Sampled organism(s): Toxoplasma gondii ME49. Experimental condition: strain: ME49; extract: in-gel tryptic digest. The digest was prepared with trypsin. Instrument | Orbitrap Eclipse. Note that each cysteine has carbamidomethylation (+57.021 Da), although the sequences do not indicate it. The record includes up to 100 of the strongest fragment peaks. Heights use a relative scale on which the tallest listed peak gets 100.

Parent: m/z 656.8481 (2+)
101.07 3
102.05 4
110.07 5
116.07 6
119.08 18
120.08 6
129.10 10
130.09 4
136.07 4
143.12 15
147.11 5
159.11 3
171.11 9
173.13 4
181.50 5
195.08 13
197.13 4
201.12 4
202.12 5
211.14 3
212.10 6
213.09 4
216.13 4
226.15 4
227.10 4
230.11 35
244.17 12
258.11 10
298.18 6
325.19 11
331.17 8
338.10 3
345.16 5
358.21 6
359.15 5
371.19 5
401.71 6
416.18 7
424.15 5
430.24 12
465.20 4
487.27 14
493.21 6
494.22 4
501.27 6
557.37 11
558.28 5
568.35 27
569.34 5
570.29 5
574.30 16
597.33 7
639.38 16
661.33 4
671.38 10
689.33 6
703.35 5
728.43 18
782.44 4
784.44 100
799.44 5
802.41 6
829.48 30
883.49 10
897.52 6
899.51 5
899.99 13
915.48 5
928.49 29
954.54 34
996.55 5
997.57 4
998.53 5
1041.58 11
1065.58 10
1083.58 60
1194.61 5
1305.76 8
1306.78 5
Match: TQEGLPLSGPWK
Estimated confidence: 0.99
Alternative assignments: none close
Chemical formula: C60H93N15O18; Monoisotopic mass: 1311.6823 Da; Precursor neutral mass: 1311.682 Da; Residues the ladder does not order: T1-Q2, P6-L7, P10-W11
What each peak is: imm. Q (101.07), imm. E (102.05), y1-H2O (129.10), y1-NH3 (130.09), int GL-CO (143.12), y1 (147.11), int GL (171.11), int LS-CO (173.13), int LS (201.12), a2 (202.12), int LP (211.14), b2-H2O (212.10), b2-NH3 (213.09), b2 (230.11), int QE (258.11), int PLS (298.18), b3 (359.15), b4 (416.18), y3 (430.24), y4 (487.27), y5 (574.30), y7 (784.44), y8 (897.52), y9 (954.54), y10-H2O (1065.58), y10 (1083.58), y11-NH3 (1194.61)